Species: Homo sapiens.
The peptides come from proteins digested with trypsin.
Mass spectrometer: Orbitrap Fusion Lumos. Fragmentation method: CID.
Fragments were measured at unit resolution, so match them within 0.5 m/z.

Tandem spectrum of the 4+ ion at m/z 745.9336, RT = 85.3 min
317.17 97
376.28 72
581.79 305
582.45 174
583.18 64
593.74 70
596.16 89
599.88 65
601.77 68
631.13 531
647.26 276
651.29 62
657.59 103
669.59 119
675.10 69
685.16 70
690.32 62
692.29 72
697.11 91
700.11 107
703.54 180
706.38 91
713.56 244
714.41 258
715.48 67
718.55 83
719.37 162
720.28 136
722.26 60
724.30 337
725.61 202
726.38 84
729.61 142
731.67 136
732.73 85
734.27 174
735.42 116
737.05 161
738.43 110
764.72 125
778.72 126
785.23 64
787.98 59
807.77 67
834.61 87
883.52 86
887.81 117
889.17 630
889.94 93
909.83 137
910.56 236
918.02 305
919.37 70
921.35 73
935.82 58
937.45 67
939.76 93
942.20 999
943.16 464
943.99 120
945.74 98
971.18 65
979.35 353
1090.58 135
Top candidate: (tmt)-SPFEVSVDK(tmt)AQGDASK(tmt)VTAK(tmt)
Assignment confidence: 99%
Formula: C121[13C]16H226N28[15N]4O40
Monoisotopic mass: 2979.7052 Da
Intensity explained: 30%
Backbone bonds with an ion: 10 of 19
From protein: Filamin-B (FLNB, O75369)
Observed mass: 2979.705 Da
Peak labels:
* 317.17 = b1
* 376.28 = y1
* 581.79 = y7++
* 631.13 = y12+++
* 647.26 = y4
* 669.59 = y13+++
* 690.32 = b4
* 724.30 = b9++
* 731.67 = y15+++ or y10++
* 764.72 = y16+++
* 807.77 = y17+++
* 889.17 = y19+++
* 945.74 = b14++
* 1090.58 = b8